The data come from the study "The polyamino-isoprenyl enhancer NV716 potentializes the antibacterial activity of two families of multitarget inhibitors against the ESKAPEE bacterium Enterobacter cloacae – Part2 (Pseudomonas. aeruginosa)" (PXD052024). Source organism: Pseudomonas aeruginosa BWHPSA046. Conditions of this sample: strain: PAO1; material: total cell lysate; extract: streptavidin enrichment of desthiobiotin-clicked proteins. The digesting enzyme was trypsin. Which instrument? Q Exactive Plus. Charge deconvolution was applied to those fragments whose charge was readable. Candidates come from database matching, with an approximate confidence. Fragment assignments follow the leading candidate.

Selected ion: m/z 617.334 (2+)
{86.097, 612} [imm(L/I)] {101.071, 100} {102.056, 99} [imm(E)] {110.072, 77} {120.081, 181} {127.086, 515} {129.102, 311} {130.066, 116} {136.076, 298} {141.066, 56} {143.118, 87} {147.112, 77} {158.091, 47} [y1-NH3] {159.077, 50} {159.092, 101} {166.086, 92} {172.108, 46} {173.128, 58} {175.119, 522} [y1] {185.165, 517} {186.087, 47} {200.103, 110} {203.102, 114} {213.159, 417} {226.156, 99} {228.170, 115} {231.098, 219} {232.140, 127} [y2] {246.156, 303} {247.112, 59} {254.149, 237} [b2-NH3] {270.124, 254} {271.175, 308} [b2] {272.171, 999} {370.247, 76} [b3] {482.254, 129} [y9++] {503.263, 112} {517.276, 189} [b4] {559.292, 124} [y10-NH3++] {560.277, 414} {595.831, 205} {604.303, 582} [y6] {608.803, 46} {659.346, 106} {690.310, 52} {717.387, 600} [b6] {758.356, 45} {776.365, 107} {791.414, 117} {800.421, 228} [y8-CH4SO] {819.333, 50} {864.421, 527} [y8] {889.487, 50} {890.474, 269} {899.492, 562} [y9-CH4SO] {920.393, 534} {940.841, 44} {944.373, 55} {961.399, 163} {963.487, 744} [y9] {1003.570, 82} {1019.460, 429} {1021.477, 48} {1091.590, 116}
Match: VK(+43.01)VM(+15.99)LSGEVGR
Confidence: likely, 75%
Close rivals: (+43.01)-VKVM(+15.99)LSGEVGR (long shot, 15%)
From protein: Large ribosomal subunit protein uL15 (rplO, Q9HWF4)
Location: 108-118